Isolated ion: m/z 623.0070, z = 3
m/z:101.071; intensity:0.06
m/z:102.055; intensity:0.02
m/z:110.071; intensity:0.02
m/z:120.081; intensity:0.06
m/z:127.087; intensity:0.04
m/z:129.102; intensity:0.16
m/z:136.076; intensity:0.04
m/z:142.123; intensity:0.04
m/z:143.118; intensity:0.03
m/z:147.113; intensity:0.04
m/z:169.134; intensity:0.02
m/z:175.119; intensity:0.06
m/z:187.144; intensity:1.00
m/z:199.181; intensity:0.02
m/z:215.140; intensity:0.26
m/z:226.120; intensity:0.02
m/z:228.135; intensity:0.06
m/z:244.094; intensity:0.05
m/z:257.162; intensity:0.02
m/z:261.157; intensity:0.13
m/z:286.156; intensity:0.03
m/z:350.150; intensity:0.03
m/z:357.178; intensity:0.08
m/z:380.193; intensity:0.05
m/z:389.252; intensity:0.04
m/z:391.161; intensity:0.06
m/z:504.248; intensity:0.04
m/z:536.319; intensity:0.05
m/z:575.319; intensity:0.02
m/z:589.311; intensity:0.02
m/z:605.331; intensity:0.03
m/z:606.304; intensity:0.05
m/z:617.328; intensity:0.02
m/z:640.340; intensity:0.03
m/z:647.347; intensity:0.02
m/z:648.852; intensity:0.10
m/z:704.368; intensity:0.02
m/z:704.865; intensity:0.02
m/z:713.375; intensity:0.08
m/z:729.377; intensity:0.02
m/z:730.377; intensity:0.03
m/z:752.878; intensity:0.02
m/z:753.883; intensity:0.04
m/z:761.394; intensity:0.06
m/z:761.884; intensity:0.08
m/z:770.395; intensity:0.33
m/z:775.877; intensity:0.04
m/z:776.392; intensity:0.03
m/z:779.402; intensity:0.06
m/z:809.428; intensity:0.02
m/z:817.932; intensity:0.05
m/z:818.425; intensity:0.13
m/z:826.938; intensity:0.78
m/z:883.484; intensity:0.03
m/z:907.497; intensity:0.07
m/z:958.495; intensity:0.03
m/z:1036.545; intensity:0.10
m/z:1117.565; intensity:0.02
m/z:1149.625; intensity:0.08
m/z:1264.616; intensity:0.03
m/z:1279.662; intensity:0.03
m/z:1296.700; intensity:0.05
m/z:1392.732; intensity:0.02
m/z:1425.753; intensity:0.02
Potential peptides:
- TIINEFLEKNEFKNK - confident
Modified residues: none | Molecular formula: C85H135N21O26 | Theoretical neutral mass: 1865.9887 Da | Precursor error: +5.6 ppm | Matched intensity: 83% | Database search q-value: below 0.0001 | Source protein: Glycosyl transferase, family 2 (MMP0590, Q6LZN4) | Protein positions: 42-56 | Species: Methanococcus maripaludis | Observed mass: 1865.999 Da | Order not fixed by the main ion series: N10-E11
Peak identities:
m/z 102.055: imm E
m/z 120.081: imm F
m/z 129.102: y1-H2O
m/z 147.113: y1
m/z 187.144: a2
m/z 215.140: b2
m/z 228.135: internal IN
m/z 244.094: internal NE
m/z 261.157: y2
m/z 357.178: internal INE
m/z 389.252: y3
m/z 391.161: internal NEF
m/z 504.248: internal INEF
m/z 536.319: y4
m/z 575.319: y9(2+)
m/z 617.328: precursor-NH3(3+)
m/z 640.340: y10-NH3(2+)
m/z 647.347: y5-H2O
m/z 648.852: y10(2+)
m/z 704.368: y11-H2O(2+)
m/z 704.865: y11-NH3(2+)
m/z 713.375: y11(2+)
m/z 761.394: y6-H2O
m/z 761.884: y12-NH3(2+)
m/z 770.395: y12(2+)
m/z 779.402: y6
m/z 817.932: y13-H2O(2+)
m/z 818.425: y13-NH3(2+)
m/z 826.938: y13(2+)
m/z 883.484: y14(2+)
m/z 907.497: y7
m/z 1036.545: y8
m/z 1149.625: y9
m/z 1279.662: y10-NH3
m/z 1296.700: y10
m/z 1425.753: y11

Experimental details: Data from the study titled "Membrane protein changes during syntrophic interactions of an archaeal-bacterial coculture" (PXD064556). Organisms in this study: Nitratidesulfovibrio vulgaris str. Hildenborough and Methanococcus maripaludis S2. Conditions of this sample: treatment: monoculture; material: whole cells; medium: CCMA medium, anaerobic, 37 °C; time: stationary phase. The digest was prepared with trypsin. Setup: Orbitrap Exploris 480, HCD.